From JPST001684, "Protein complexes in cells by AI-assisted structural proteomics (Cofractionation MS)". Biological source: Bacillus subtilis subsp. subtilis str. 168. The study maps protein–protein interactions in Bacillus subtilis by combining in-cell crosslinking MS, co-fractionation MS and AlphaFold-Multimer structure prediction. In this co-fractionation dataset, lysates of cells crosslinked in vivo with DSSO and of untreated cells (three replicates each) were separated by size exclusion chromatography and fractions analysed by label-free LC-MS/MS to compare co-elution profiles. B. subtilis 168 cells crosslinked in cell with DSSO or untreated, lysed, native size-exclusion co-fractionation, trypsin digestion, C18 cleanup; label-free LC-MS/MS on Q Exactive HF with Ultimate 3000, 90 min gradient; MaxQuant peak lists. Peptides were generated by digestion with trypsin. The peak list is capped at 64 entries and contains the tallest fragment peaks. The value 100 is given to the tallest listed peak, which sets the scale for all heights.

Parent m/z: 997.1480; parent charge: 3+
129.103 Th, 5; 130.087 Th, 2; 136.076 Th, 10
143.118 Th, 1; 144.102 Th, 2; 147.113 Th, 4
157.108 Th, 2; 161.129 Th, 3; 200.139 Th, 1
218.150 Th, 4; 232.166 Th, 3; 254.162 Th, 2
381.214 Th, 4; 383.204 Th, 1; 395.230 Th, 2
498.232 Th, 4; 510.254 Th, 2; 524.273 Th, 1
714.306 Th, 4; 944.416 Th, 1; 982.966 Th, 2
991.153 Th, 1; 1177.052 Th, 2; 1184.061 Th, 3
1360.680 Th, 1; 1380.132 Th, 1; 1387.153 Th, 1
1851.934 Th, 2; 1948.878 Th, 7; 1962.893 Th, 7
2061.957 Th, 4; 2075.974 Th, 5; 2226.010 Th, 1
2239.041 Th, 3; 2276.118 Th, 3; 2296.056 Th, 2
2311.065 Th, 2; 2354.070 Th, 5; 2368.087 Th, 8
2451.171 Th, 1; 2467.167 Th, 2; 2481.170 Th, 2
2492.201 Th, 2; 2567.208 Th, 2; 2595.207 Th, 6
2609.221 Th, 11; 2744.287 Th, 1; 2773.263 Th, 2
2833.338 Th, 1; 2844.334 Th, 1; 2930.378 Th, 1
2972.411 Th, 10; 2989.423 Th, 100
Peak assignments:
| m/z | ion |
|---|---|
| 147.113 | y(1) +K |
| 218.150 | y(2) +A |
| 381.214 | y(3) +Y |
| 524.273 | y(4) +E(+14.02) |
| 2276.118 | y(19) |
| 2492.201 | y(21) +TD |
| 2833.338 | y(24) +PED |
| 254.162 | b(2) +RP |
| 383.204 | b(3) +E |
| 498.232 | b(4) +D |
| 714.306 | b(6) +TD |
| 944.416 | b(8) +MV |
| 1360.680 | b(11) +IFR |
| 1948.878 | b(16) |
| 2061.957 | b(17) +I |
| 2296.056 | b(19) +YA |
| 1177.052 | b(20)(2+) +G |
| 2609.221 | b(22) +IE(+14.02) |
| 129.103 | y(1)-H2O |
| 130.087 | y(1)-NH3 |
| 200.139 | y(2)-H2O |
| 991.153 | p-H2O(3+) |
| 2989.423 | p |
| 136.076 | Y immonium |
First choice: RPEDTDMVIFRENTEDIYAGIE(+14.02)YAK
How sure: 30%
Next best: RPEDTDMVIFRE(+14.02)NTEDIYAGIEYAK, 20%; RPEDTDMVIFRENTE(+14.02)DIYAGIEYAK, 20%; RPEDTDMVIFRENTED(+14.02)IYAGIEYAK, 10%
The fragments leave the site open.